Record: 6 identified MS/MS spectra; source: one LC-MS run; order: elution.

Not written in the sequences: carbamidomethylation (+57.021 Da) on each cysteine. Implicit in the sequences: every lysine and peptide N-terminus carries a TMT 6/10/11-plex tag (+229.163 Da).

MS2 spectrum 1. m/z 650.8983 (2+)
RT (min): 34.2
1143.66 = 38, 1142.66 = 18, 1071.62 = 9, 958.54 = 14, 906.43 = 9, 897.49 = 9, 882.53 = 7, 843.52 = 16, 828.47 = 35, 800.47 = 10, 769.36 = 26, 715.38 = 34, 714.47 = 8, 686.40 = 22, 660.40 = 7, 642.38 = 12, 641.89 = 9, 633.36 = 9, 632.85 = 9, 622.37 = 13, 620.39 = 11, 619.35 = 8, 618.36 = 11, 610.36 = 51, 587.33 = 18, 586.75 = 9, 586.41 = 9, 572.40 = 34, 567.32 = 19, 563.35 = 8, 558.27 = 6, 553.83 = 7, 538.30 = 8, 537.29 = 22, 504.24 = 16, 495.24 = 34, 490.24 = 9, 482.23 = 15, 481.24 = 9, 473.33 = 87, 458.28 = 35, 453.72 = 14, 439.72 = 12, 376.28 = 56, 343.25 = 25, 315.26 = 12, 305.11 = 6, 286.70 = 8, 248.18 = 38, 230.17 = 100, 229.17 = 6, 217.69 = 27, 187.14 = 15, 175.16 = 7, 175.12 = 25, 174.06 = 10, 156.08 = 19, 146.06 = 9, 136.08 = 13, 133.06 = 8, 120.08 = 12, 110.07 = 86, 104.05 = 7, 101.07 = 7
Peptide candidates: {"LDEQLPK": "99%"}
Calculated mass: 1299.7804 Da
Precursor mass error: +1.3 ppm
Protein: E3 SUMO-protein ligase ZNF451 (Zfp451, A6IN95)
Location: 957-963
Neutral mass: 1299.782 Da
Labelled peaks:
1143.66 = 38 = unassigned, 1142.66 = 18 = unassigned, 1071.62 = 9 = unassigned, 958.54 = 14 = y(6), 906.43 = 9 = unassigned, 897.49 = 9 = unassigned, 882.53 = 7 = unassigned, 843.52 = 16 = y(5), 828.47 = 35 = b(5), 800.47 = 10 = a(5), 769.36 = 26 = unassigned, 715.38 = 34 = b(4), 714.47 = 8 = y(4), 686.40 = 22 = unassigned, 660.40 = 7 = unassigned, 642.38 = 12 = precursor-NH3++, 641.89 = 9 = precursor-H2O++, 633.36 = 9 = unassigned, 632.85 = 9 = unassigned, 622.37 = 13 = unassigned, 620.39 = 11 = unassigned, 619.35 = 8 = unassigned, 618.36 = 11 = unassigned, 610.36 = 51 = unassigned, 587.33 = 18 = b(3), 586.75 = 9 = unassigned, 586.41 = 9 = y(3), 572.40 = 34 = unassigned, 567.32 = 19 = unassigned, 563.35 = 8 = unassigned, 558.27 = 6 = unassigned, 553.83 = 7 = unassigned, 538.30 = 8 = unassigned, 537.29 = 22 = unassigned, 504.24 = 16 = unassigned, 495.24 = 34 = unassigned, 490.24 = 9 = unassigned, 482.23 = 15 = unassigned, 481.24 = 9 = unassigned, 473.33 = 87 = y(2), 458.28 = 35 = b(2), 453.72 = 14 = unassigned, 439.72 = 12 = unassigned, 376.28 = 56 = y(1), 343.25 = 25 = b(1), 315.26 = 12 = a(1), 305.11 = 6 = unassigned, 286.70 = 8 = unassigned, 248.18 = 38 = unassigned, 230.17 = 100 = tag ion, 229.17 = 6 = unassigned, 217.69 = 27 = unassigned, 187.14 = 15 = unassigned, 175.16 = 7 = unassigned, 175.12 = 25 = unassigned, 174.06 = 10 = unassigned, 156.08 = 19 = unassigned, 146.06 = 9 = unassigned, 136.08 = 13 = unassigned, 133.06 = 8 = unassigned, 120.08 = 12 = unassigned, 110.07 = 86 = unassigned, 104.05 = 7 = unassigned, 101.07 = 7 = Q immonium

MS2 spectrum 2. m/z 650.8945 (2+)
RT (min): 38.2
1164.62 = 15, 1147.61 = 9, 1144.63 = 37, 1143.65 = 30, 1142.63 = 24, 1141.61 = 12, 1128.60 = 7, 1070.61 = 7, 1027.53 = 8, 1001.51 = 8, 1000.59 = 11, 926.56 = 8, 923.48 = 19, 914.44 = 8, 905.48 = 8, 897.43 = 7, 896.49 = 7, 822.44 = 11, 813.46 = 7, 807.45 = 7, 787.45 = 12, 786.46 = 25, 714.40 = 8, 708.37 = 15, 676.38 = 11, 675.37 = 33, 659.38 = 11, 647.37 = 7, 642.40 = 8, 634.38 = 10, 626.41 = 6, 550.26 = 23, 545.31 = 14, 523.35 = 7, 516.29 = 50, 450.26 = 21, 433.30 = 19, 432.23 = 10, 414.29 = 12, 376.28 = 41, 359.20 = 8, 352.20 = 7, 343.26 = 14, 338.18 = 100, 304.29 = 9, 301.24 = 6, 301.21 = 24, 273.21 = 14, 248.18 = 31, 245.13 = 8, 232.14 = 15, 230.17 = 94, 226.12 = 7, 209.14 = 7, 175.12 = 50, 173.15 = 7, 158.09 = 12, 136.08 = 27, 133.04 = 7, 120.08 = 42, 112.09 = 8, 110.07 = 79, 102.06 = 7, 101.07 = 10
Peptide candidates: {"ALVEGGGILSR": "90%"}
Calculated mass: 1299.7713 Da
Precursor mass error: +2.4 ppm
Protein: Laminin subunit beta-2 (Lamb2, P15800)
Location: 1469-1479
Neutral mass: 1299.774 Da
Labelled peaks:
1164.62 = 15 = unassigned, 1147.61 = 9 = unassigned, 1144.63 = 37 = unassigned, 1143.65 = 30 = unassigned, 1142.63 = 24 = unassigned, 1141.61 = 12 = unassigned, 1128.60 = 7 = unassigned, 1070.61 = 7 = unassigned, 1027.53 = 8 = unassigned, 1001.51 = 8 = unassigned, 1000.59 = 11 = y(10), 926.56 = 8 = b(8), 923.48 = 19 = unassigned, 914.44 = 8 = unassigned, 905.48 = 8 = unassigned, 897.43 = 7 = unassigned, 896.49 = 7 = unassigned, 822.44 = 11 = unassigned, 813.46 = 7 = b(7), 807.45 = 7 = unassigned, 787.45 = 12 = unassigned, 786.46 = 25 = unassigned, 714.40 = 8 = unassigned, 708.37 = 15 = unassigned, 676.38 = 11 = unassigned, 675.37 = 33 = unassigned, 659.38 = 11 = y(7), 647.37 = 7 = unassigned, 642.40 = 8 = b(4), 634.38 = 10 = unassigned, 626.41 = 6 = unassigned, 550.26 = 23 = unassigned, 545.31 = 14 = unassigned, 523.35 = 7 = unassigned, 516.29 = 50 = unassigned, 450.26 = 21 = unassigned, 433.30 = 19 = unassigned, 432.23 = 10 = unassigned, 414.29 = 12 = b(2), 376.28 = 41 = unassigned, 359.20 = 8 = unassigned, 352.20 = 7 = unassigned, 343.26 = 14 = unassigned, 338.18 = 100 = unassigned, 304.29 = 9 = unassigned, 301.24 = 6 = unassigned, 301.21 = 24 = b(1), 273.21 = 14 = a(1), 248.18 = 31 = unassigned, 245.13 = 8 = y(2)-NH3, 232.14 = 15 = unassigned, 230.17 = 94 = tag ion, 226.12 = 7 = unassigned, 209.14 = 7 = unassigned, 175.12 = 50 = y(1), 173.15 = 7 = unassigned, 158.09 = 12 = y(1)-NH3, 136.08 = 27 = unassigned, 133.04 = 7 = unassigned, 120.08 = 42 = unassigned, 112.09 = 8 = R-NH3 immonium, 110.07 = 79 = unassigned, 102.06 = 7 = E immonium, 101.07 = 10 = unassigned

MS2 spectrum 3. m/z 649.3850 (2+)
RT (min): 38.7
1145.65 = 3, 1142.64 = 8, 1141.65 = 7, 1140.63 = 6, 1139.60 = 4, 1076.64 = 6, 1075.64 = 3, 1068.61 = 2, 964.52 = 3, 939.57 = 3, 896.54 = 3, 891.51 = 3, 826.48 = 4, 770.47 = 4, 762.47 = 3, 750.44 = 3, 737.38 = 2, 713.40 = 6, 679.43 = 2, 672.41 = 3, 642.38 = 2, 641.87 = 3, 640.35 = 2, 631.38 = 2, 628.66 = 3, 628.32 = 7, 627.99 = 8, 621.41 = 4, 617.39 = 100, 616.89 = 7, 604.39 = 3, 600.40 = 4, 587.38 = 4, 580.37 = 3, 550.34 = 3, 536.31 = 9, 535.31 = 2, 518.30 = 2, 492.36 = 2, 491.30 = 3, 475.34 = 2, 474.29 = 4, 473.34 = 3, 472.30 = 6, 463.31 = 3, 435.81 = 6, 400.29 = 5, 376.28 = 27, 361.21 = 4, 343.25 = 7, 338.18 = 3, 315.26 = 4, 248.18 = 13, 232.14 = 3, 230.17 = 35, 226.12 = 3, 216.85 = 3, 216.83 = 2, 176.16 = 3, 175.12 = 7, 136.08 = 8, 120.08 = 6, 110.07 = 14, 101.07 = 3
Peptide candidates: {"LEM[+15.9949]VGFK": "90%"}
Calculated mass: 1296.7517 Da
Precursor mass error: +2.9 ppm
Protein: Conserved oligomeric Golgi complex subunit 2 (Cog2, A6KJ08)
Location: 530-536
Neutral mass: 1296.755 Da
Labelled peaks:
1145.65 = 3 = unassigned, 1142.64 = 8 = unassigned, 1141.65 = 7 = unassigned, 1140.63 = 6 = unassigned, 1139.60 = 4 = unassigned, 1076.64 = 6 = unassigned, 1075.64 = 3 = unassigned, 1068.61 = 2 = unassigned, 964.52 = 3 = unassigned, 939.57 = 3 = unassigned, 896.54 = 3 = unassigned, 891.51 = 3 = y(6)-CH4SO, 826.48 = 4 = y(5), 770.47 = 4 = unassigned, 762.47 = 3 = unassigned, 750.44 = 3 = unassigned, 737.38 = 2 = unassigned, 713.40 = 6 = unassigned, 679.43 = 2 = y(4), 672.41 = 3 = unassigned, 642.38 = 2 = unassigned, 641.87 = 3 = unassigned, 640.35 = 2 = unassigned, 631.38 = 2 = unassigned, 628.66 = 3 = unassigned, 628.32 = 7 = unassigned, 627.99 = 8 = unassigned, 621.41 = 4 = unassigned, 617.39 = 100 = precursor-CH4SO++, 616.89 = 7 = unassigned, 604.39 = 3 = unassigned, 600.40 = 4 = unassigned, 587.38 = 4 = unassigned, 580.37 = 3 = y(3), 550.34 = 3 = unassigned, 536.31 = 9 = unassigned, 535.31 = 2 = unassigned, 518.30 = 2 = unassigned, 492.36 = 2 = unassigned, 491.30 = 3 = unassigned, 475.34 = 2 = unassigned, 474.29 = 4 = unassigned, 473.34 = 3 = unassigned, 472.30 = 6 = b(2), 463.31 = 3 = unassigned, 435.81 = 6 = unassigned, 400.29 = 5 = unassigned, 376.28 = 27 = y(1), 361.21 = 4 = unassigned, 343.25 = 7 = b(1), 338.18 = 3 = unassigned, 315.26 = 4 = a(1), 248.18 = 13 = unassigned, 232.14 = 3 = unassigned, 230.17 = 35 = tag ion, 226.12 = 3 = unassigned, 216.85 = 3 = unassigned, 216.83 = 2 = unassigned, 176.16 = 3 = unassigned, 175.12 = 7 = unassigned, 136.08 = 8 = unassigned, 120.08 = 6 = F immonium, 110.07 = 14 = unassigned, 101.07 = 3 = unassigned

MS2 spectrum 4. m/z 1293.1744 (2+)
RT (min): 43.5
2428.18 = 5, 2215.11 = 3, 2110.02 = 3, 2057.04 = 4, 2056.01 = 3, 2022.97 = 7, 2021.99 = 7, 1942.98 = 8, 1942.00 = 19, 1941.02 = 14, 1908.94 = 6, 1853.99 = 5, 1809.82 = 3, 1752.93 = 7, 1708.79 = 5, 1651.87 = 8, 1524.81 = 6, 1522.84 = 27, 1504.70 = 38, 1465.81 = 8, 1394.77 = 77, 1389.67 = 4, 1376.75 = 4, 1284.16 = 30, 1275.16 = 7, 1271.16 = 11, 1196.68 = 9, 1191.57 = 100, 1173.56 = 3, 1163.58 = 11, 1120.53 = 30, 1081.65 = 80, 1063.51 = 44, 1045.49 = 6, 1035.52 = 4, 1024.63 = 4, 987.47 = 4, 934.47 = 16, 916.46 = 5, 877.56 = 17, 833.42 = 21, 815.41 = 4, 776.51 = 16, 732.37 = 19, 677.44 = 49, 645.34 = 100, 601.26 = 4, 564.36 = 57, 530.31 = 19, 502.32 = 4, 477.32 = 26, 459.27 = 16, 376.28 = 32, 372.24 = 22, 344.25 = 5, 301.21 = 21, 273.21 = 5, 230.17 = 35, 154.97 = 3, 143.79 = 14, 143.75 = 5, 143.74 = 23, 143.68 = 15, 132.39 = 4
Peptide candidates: {"AASADSTTEGAPTDGFTVLSTK": "99%"}
Calculated mass: 2584.3274 Da
Precursor mass error: +2.7 ppm
Protein: Core histone macro-H2A.1 (Macroh2a1, Q02874)
Location: 167-188
Neutral mass: 2584.334 Da
Labelled peaks:
2428.18 = 5 = unassigned, 2215.11 = 3 = unassigned, 2110.02 = 3 = y(19)-NH3, 2057.04 = 4 = unassigned, 2056.01 = 3 = y(18), 2022.97 = 7 = unassigned, 2021.99 = 7 = b(19), 1942.98 = 8 = unassigned, 1942.00 = 19 = y(17) M+1, 1941.02 = 14 = y(17), 1908.94 = 6 = unassigned, 1853.99 = 5 = unassigned, 1809.82 = 3 = b(17), 1752.93 = 7 = y(15), 1708.79 = 5 = b(16), 1651.87 = 8 = y(14), 1524.81 = 6 = unassigned, 1522.84 = 27 = y(13), 1504.70 = 38 = b(14), 1465.81 = 8 = y(12), 1394.77 = 77 = y(11), 1389.67 = 4 = b(13), 1376.75 = 4 = unassigned, 1284.16 = 30 = precursor-H2O++, 1275.16 = 7 = unassigned, 1271.16 = 11 = unassigned, 1196.68 = 9 = y(9), 1191.57 = 100 = b(11), 1173.56 = 3 = b(11)-H2O, 1163.58 = 11 = a(11), 1120.53 = 30 = b(10), 1081.65 = 80 = y(8), 1063.51 = 44 = b(9), 1045.49 = 6 = b(9)-H2O, 1035.52 = 4 = a(9), 1024.63 = 4 = y(7), 987.47 = 4 = unassigned, 934.47 = 16 = b(8), 916.46 = 5 = b(8)-H2O, 877.56 = 17 = y(6), 833.42 = 21 = b(7), 815.41 = 4 = b(7)-H2O, 776.51 = 16 = y(5), 732.37 = 19 = b(6), 677.44 = 49 = y(4), 645.34 = 100 = b(5), 601.26 = 4 = unassigned, 564.36 = 57 = y(3), 530.31 = 19 = b(4), 502.32 = 4 = a(4), 477.32 = 26 = y(2), 459.27 = 16 = b(3), 376.28 = 32 = y(1), 372.24 = 22 = b(2), 344.25 = 5 = a(2), 301.21 = 21 = b(1), 273.21 = 5 = a(1), 230.17 = 35 = tag ion, 154.97 = 3 = unassigned, 143.79 = 14 = unassigned, 143.75 = 5 = unassigned, 143.74 = 23 = unassigned, 143.68 = 15 = unassigned, 132.39 = 4 = unassigned

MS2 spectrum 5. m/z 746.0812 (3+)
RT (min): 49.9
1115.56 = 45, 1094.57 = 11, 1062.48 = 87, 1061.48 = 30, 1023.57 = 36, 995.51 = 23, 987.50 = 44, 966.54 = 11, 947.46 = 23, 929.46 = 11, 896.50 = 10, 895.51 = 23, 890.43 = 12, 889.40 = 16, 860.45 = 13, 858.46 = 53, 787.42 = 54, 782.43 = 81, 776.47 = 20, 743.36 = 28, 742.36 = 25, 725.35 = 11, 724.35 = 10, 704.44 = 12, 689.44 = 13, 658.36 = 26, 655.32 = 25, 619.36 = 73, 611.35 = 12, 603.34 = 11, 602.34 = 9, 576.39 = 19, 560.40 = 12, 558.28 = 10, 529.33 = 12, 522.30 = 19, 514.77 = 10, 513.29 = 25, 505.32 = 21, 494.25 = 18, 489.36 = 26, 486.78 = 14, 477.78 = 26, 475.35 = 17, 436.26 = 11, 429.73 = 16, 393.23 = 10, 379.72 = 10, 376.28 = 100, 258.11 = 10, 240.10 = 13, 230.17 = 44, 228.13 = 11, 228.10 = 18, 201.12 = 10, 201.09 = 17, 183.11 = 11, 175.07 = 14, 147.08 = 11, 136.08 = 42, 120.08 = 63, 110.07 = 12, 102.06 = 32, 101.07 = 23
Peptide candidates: {"MLHFLTAVVGSTCDVK": "99%"}
Calculated mass: 2235.2161 Da
Precursor mass error: +2.5 ppm
Neutral mass: 2235.222 Da
Labelled peaks:
1115.56 = 45 = unassigned, 1094.57 = 11 = y(8), 1062.48 = 87 = unassigned, 1061.48 = 30 = unassigned, 1023.57 = 36 = unassigned, 995.51 = 23 = y(7), 987.50 = 44 = unassigned, 966.54 = 11 = unassigned, 947.46 = 23 = unassigned, 929.46 = 11 = unassigned, 896.50 = 10 = unassigned, 895.51 = 23 = unassigned, 890.43 = 12 = unassigned, 889.40 = 16 = unassigned, 860.45 = 13 = unassigned, 858.46 = 53 = unassigned, 787.42 = 54 = unassigned, 782.43 = 81 = unassigned, 776.47 = 20 = unassigned, 743.36 = 28 = unassigned, 742.36 = 25 = unassigned, 725.35 = 11 = unassigned, 724.35 = 10 = unassigned, 704.44 = 12 = unassigned, 689.44 = 13 = unassigned, 658.36 = 26 = unassigned, 655.32 = 25 = unassigned, 619.36 = 73 = unassigned, 611.35 = 12 = b(3), 603.34 = 11 = unassigned, 602.34 = 9 = unassigned, 576.39 = 19 = unassigned, 560.40 = 12 = unassigned, 558.28 = 10 = unassigned, 529.33 = 12 = unassigned, 522.30 = 19 = b(7)++, 514.77 = 10 = unassigned, 513.29 = 25 = b(7)-H2O++, 505.32 = 21 = unassigned, 494.25 = 18 = unassigned, 489.36 = 26 = unassigned, 486.78 = 14 = b(6)++, 477.78 = 26 = b(6)-H2O++, 475.35 = 17 = y(2), 436.26 = 11 = b(5)++, 429.73 = 16 = unassigned, 393.23 = 10 = unassigned, 379.72 = 10 = b(4)++, 376.28 = 100 = y(1), 258.11 = 10 = unassigned, 240.10 = 13 = unassigned, 230.17 = 44 = tag ion, 228.13 = 11 = unassigned, 228.10 = 18 = unassigned, 201.12 = 10 = unassigned, 201.09 = 17 = unassigned, 183.11 = 11 = unassigned, 175.07 = 14 = unassigned, 147.08 = 11 = unassigned, 136.08 = 42 = unassigned, 120.08 = 63 = F immonium, 110.07 = 12 = H immonium, 102.06 = 32 = unassigned, 101.07 = 23 = unassigned
Likely also present: WLEEAEQVGALYNEK, charge 3, m/z 746.40; its peaks: 505.32 (y(2)) | 529.33 (b(2)) | 619.36 (y(3)) | 782.43 (y(4)) | 787.42 (b(4)) | 858.46 (b(5)) | 895.51 (y(5)) | 966.54 (y(6)) | 987.50 (b(6)) | 1023.57 (y(7)) | 1115.56 (b(7))

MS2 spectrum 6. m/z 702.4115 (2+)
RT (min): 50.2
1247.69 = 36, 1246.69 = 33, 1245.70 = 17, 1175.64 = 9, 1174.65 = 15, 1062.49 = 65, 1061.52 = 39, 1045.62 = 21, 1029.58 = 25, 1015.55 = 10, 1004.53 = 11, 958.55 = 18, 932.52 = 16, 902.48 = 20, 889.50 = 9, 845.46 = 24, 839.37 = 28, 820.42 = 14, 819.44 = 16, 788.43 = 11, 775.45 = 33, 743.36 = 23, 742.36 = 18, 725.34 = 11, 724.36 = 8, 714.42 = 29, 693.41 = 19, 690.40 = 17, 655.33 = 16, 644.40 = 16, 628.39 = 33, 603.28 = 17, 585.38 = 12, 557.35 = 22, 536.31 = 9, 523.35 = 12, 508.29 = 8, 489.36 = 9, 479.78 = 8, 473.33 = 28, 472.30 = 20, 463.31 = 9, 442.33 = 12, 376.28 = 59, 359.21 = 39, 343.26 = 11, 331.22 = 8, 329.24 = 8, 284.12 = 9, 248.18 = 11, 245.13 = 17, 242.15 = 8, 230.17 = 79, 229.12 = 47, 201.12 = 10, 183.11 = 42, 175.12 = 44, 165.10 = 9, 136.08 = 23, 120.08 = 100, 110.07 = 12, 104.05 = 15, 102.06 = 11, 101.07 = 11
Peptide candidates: {"ELIEMLAISR": "99%"}
Calculated mass: 1402.8057 Da
Precursor mass error: +2.0 ppm
Protein: Mediator of RNA polymerase II transcription subunit 4 (Med4, Q561Q8)
Location: 43-52
Neutral mass: 1402.808 Da
Labelled peaks:
1247.69 = 36 = unassigned, 1246.69 = 33 = unassigned, 1245.70 = 17 = unassigned, 1175.64 = 9 = unassigned, 1174.65 = 15 = unassigned, 1062.49 = 65 = unassigned, 1061.52 = 39 = unassigned, 1045.62 = 21 = y(9), 1029.58 = 25 = b(7), 1015.55 = 10 = unassigned, 1004.53 = 11 = unassigned, 958.55 = 18 = b(6), 932.52 = 16 = y(8), 902.48 = 20 = unassigned, 889.50 = 9 = unassigned, 845.46 = 24 = b(5), 839.37 = 28 = unassigned, 820.42 = 14 = unassigned, 819.44 = 16 = y(7), 788.43 = 11 = unassigned, 775.45 = 33 = unassigned, 743.36 = 23 = unassigned, 742.36 = 18 = unassigned, 725.34 = 11 = unassigned, 724.36 = 8 = unassigned, 714.42 = 29 = b(4), 693.41 = 19 = precursor-H2O++, 690.40 = 17 = y(6), 655.33 = 16 = unassigned, 644.40 = 16 = unassigned, 628.39 = 33 = unassigned, 603.28 = 17 = unassigned, 585.38 = 12 = b(3), 557.35 = 22 = unassigned, 536.31 = 9 = unassigned, 523.35 = 12 = unassigned, 508.29 = 8 = unassigned, 489.36 = 9 = unassigned, 479.78 = 8 = unassigned, 473.33 = 28 = unassigned, 472.30 = 20 = b(2), 463.31 = 9 = unassigned, 442.33 = 12 = unassigned, 376.28 = 59 = unassigned, 359.21 = 39 = b(1), 343.26 = 11 = unassigned, 331.22 = 8 = a(1), 329.24 = 8 = unassigned, 284.12 = 9 = unassigned, 248.18 = 11 = unassigned, 245.13 = 17 = y(2)-NH3, 242.15 = 8 = unassigned, 230.17 = 79 = tag ion, 229.12 = 47 = unassigned, 201.12 = 10 = unassigned, 183.11 = 42 = unassigned, 175.12 = 44 = y(1), 165.10 = 9 = unassigned, 136.08 = 23 = unassigned, 120.08 = 100 = unassigned, 110.07 = 12 = unassigned, 104.05 = 15 = M immonium, 102.06 = 11 = E immonium, 101.07 = 11 = unassigned

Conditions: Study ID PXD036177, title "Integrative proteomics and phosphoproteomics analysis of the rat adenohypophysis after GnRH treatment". Organism of origin: Rattus norvegicus. The sample: material: adenohypophysis; multiplexed conditions: negative control and GnRH (gonadorelin) treated. The proteins had been digested by trypsin. MS/MS on Q Exactive HF, fragmentation by HCD.